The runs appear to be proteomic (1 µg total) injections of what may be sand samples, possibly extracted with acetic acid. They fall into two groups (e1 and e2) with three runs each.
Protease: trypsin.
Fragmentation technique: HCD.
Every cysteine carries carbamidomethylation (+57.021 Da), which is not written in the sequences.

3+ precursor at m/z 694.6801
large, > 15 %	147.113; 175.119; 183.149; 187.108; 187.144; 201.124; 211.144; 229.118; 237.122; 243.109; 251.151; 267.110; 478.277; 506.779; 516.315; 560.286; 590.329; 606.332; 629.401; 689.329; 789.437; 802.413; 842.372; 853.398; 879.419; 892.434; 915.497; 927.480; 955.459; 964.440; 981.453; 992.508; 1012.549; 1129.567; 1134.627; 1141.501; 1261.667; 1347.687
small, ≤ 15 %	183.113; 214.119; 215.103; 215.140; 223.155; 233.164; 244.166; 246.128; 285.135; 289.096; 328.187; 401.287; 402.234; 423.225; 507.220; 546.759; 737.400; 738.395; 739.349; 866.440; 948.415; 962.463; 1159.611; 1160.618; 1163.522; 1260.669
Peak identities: 147.11 [y1 +K]; 423.23 [y3 +FE]; 560.29 [y4 +H]; 689.33 [y5 +E]; 802.41 [y6 +I]; 915.50 [y7 +I]; 1012.55 [y8 +P]; 506.78 [y8²⁺]; 1159.61 [y9 +F]; 1260.67 [y10 +T]; 1347.69 [y11 +S]; 229.12 [b2 +VE]; 201.12 [a2]; 507.22 [int(TYNQ)]; 590.33 [int(PIIEH)]; 737.40 [int(PIIEHF)]; 1160.62 [y9 isotope]; 1261.67 [y10 isotope]
Best match: VETYNQSTFPIIEHFEK
ID confidence: 99%
Not ruled out: none
Calculated monoisotopic mass: 2081.0106 Da; Precursor mass error: +3.8 ppm; Cleavages seen: 11 of 16; Order taken from the database: V1-E2, T3-Q6, F15-E16